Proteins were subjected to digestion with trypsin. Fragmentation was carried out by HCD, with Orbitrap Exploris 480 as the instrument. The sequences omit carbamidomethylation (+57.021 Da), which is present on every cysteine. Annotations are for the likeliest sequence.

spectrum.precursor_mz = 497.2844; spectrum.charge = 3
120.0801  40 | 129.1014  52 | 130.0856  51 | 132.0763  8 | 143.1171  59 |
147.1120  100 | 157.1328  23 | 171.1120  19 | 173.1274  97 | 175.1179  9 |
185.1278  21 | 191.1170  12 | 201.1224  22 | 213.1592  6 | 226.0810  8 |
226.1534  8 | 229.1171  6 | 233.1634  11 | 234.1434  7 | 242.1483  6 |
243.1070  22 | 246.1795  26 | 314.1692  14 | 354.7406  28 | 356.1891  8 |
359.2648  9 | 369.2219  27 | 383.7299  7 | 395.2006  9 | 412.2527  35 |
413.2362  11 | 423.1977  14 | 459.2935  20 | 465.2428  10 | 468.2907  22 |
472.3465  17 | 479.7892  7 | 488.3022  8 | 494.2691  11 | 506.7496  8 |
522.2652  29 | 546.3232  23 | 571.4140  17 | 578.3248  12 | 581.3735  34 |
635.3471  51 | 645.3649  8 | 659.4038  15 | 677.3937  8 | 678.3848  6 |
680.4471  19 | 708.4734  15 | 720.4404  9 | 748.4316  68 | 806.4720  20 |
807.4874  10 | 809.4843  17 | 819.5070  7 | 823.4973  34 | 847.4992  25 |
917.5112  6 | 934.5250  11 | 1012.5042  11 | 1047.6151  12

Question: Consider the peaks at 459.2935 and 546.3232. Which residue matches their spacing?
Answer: For a gap of 87.0297, the match is serine (S), with residue mass 87.0320.

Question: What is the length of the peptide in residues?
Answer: 13 residues in total.

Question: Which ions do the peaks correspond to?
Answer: y1 +K 147.1120 | y2 +S 234.1434 | y4 +PK 459.2935 | y5 +S 546.3232 | y6 +L 659.4038 | y7 +F 806.4720 | y8 +Q 934.5250 | y9 +L 1047.6151 | y11++ +NQ 645.3649 | b2 +SL 201.1224 | y1-H2O 129.1014 | y1-NH3 130.0856 | y8-NH3 917.5112 | a2 173.1274 | int(LNQ) 356.1891 | immonium F 120.0801

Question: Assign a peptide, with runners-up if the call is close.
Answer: SLNQLQFLSPKSK (prob. 0.99)

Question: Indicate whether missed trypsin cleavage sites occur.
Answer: 1: after K11.